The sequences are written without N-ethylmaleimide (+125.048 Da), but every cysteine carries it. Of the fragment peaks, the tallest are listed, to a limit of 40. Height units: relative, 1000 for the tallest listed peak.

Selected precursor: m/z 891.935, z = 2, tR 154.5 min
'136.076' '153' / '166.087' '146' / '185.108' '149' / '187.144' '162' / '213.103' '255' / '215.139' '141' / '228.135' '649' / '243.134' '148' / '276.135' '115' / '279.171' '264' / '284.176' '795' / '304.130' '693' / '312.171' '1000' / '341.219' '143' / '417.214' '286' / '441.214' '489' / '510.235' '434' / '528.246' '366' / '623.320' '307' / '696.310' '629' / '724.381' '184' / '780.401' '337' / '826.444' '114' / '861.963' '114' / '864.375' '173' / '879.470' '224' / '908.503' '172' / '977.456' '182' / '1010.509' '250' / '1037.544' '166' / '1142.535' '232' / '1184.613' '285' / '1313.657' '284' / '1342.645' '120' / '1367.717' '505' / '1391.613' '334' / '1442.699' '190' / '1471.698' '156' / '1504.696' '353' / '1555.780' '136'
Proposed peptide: (+26)-VWESLYDDNKDLLF
Assignment confidence: fairly high
Share of listed intensity explained: 49%
Bond coverage: 7 of 13
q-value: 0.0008
From protein: Carboxylic ester hydrolase (alpha-Est7, Q9VIB5)
Organism: Drosophila melanogaster
Neutral mass: 1781.855 Da
Residues the ladder does not order: V1-W2, Y6-D11
What each peak is: 136.08 [Imm-Y], 166.09 [y(1)], 279.17 [y(2)], 284.18 [a(2)], 312.17 [b(2)], 441.21 [b(3)], 510.24 [b(4)-H2O], 528.25 [b(4)], 623.32 [b(5)-H2O], 696.31 [b(11)^2], 1142.54 [y(9)], 1342.65 [y(11)], 1391.61 [b(11)], 1471.70 [y(12)], 1504.70 [b(12)]

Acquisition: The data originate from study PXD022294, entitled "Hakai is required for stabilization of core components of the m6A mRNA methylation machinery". The sample was obtained from Drosophila melanogaster. Sample details: strain: S2R+; material: cells; silac mix: Hakai knockdown (heavy) vs lacZ control knockdown (light), forward. The enzyme used for digestion was trypsin. Fragmentation: HCD; instrument: Q Exactive Plus.